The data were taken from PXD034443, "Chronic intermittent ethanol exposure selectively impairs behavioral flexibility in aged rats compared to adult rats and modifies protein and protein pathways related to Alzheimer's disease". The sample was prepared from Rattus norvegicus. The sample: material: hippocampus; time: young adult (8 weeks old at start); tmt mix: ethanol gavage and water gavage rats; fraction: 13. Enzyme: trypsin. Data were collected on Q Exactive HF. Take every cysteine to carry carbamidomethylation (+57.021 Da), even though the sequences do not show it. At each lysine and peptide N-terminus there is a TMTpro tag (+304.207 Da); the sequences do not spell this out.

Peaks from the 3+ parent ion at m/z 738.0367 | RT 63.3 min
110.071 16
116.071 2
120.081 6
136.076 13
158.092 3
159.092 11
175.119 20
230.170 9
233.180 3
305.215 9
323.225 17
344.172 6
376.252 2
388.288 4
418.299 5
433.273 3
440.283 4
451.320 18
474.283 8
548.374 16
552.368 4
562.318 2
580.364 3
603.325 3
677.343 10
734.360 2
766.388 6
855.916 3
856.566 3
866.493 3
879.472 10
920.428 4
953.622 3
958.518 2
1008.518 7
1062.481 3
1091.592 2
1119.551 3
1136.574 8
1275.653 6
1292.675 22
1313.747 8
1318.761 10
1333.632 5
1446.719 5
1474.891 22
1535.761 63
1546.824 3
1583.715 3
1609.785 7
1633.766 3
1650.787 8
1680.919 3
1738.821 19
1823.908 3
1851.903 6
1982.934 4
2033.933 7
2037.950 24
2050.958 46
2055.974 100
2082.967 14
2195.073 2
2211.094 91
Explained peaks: 175.119 y1 +R, 474.283 y3 +LW, 603.325 y4 +E, 766.388 y5 +Y, 879.472 y6 +L, 1008.518 y7 +E, 1136.574 y8 +Q, 1292.675 y9 +R, 1535.761 y12 +GAD, 1650.787 y13 +D, 433.273 b1 +Q, 562.318 b2 +E, 677.343 b3 +D, 734.360 b4 +G, 920.428 b6 +AD, 1333.632 b9 +RQE, 1446.719 b10 +L, 1609.785 b11 +Y, 1738.821 b12 +E, 1851.903 b13 +L, 158.092 y1-17, 344.172 y2-17, 1119.551 y8-17, 1275.653 y9-17, 1633.766 y13-17, 1823.908 a13, 136.076 immonium Y, 159.092 immonium W, 305.215 tag ion
Proposed peptides:
1. QEDGADRQELYELWR, very strong
Molecular formula: C90[13C]7H147N25[15N]2O32
Theoretical neutral mass: 2211.0881 Da
Error: +0.1 ppm
Matched intensity: 37%
Backbone bonds with an ion: 13 of 14
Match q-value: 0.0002
Protein match: SKI3 subunit of superkiller complex (Skic3, D3ZL50)
Position in protein: 147-161
Organism: Rattus norvegicus
Neutral mass: 2211.088 Da